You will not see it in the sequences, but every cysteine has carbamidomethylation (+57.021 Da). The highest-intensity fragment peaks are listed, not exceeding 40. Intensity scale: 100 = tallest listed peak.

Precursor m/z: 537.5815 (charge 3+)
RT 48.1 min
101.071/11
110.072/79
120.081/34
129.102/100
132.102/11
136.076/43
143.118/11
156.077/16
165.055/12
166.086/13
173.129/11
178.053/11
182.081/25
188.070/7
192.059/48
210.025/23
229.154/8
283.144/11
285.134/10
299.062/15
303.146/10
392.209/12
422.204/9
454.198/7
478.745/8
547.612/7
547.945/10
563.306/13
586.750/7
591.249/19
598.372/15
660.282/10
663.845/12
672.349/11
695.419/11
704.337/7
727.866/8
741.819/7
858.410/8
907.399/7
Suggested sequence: KYFESDHLGSGSHF
Probability correct: 0.99
Other candidates: none found
Modified residues: none | Molecular formula: C73H99N19O23 | Theoretical neutral mass: 1609.7161 Da | Explained intensity: 37% | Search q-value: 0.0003 | Neutral mass: 1609.723 Da | Order not shown by the fragments: E4-H7, G9-S12
Labelled peaks:
101.071/11 "unknown"
110.072/79 "immonium H"
120.081/34 "immonium F"
129.102/100 "unknown"
132.102/11 "unknown"
136.076/43 "immonium Y"
143.118/11 "unknown"
156.077/16 "unknown"
165.055/12 "unknown"
166.086/13 "y1"
173.129/11 "unknown"
178.053/11 "unknown"
182.081/25 "unknown"
188.070/7 "unknown"
192.059/48 "unknown"
210.025/23 "unknown"
229.154/8 "unknown"
283.144/11 "unknown"
285.134/10 "y2-H2O"
299.062/15 "unknown"
303.146/10 "y2"
392.209/12 "unknown"
422.204/9 "b3-NH3"
454.198/7 "b7²⁺"
478.745/8 "unknown"
547.612/7 "unknown"
547.945/10 "unknown"
563.306/13 "unknown"
586.750/7 "y11²⁺"
591.249/19 "y6"
598.372/15 "unknown"
660.282/10 "y12²⁺"
663.845/12 "unknown"
672.349/11 "unknown"
695.419/11 "unknown"
704.337/7 "y7"
727.866/8 "unknown"
741.819/7 "y13²⁺"
858.410/8 "unknown"
907.399/7 "b7"

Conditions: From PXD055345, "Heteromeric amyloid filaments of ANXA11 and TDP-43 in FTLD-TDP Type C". Sample: Homo sapiens. The sample: material: prefrontal cortex, sarkosyl-insoluble filament extract; clinical group: FTLD-TDP type C; extract: sarkosyl-insoluble, chymotrypsin digest; fraction: 3. Protease for the digest: chymotrypsin. Instrument = Q Exactive Plus; fragmentation = HCD.